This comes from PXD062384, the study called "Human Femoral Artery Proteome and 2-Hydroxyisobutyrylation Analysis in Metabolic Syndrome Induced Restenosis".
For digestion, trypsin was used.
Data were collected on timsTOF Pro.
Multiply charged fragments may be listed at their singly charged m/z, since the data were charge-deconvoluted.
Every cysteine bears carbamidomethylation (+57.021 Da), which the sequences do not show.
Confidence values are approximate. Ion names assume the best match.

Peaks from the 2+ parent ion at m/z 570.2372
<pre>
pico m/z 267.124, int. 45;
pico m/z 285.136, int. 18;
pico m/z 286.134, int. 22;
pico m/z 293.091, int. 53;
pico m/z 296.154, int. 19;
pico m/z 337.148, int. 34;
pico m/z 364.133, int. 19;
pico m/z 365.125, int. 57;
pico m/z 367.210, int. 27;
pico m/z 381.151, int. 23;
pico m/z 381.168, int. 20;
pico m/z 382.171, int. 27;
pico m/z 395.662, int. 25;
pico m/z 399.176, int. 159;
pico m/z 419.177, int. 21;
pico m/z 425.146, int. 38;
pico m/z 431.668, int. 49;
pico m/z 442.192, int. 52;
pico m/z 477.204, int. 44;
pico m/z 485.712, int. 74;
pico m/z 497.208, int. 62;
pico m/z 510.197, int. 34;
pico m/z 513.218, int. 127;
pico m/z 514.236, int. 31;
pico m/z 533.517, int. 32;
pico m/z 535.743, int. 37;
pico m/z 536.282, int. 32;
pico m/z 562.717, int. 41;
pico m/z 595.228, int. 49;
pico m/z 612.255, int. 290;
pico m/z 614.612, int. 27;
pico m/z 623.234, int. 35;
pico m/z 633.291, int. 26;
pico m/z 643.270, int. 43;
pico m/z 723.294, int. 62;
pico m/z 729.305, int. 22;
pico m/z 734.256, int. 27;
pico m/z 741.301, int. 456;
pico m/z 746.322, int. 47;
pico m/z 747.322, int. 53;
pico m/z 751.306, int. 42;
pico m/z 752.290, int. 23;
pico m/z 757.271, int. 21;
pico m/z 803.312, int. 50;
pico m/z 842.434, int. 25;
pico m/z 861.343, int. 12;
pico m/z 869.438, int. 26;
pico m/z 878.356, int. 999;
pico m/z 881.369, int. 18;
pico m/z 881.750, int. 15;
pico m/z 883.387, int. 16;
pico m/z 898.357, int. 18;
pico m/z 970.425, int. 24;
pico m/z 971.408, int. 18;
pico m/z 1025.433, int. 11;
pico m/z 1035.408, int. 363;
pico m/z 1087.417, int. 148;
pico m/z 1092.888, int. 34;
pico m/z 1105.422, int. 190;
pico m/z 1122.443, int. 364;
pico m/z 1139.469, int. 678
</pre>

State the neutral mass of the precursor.
Neutral mass = 2 × (m/z − 1.00728) = 1138.460 Da.

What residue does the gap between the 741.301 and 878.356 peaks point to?
Gap 137.055: histidine (H), residue mass 137.059.

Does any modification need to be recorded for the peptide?
No.

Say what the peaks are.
{"285.136": "int(FH)", "381.151": "int(HEN)", "381.168": "b3-H2O", "399.176": "b3", "513.218": "y7++", "595.228": "y4-NH3", "612.255": "y4", "723.294": "y5-H2O", "741.301": "y5", "861.343": "y6-NH3", "878.356": "y6", "1025.433": "y7", "1139.469": "prec"}

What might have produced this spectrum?
NFHENCYR
Probability: 99%

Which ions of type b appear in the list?
b3.

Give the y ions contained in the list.
y4, y5, y6 and y7.

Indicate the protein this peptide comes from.
Filamin-binding LIM protein 1 (FBLIM1, Q8WUP2), residues 327 to 334.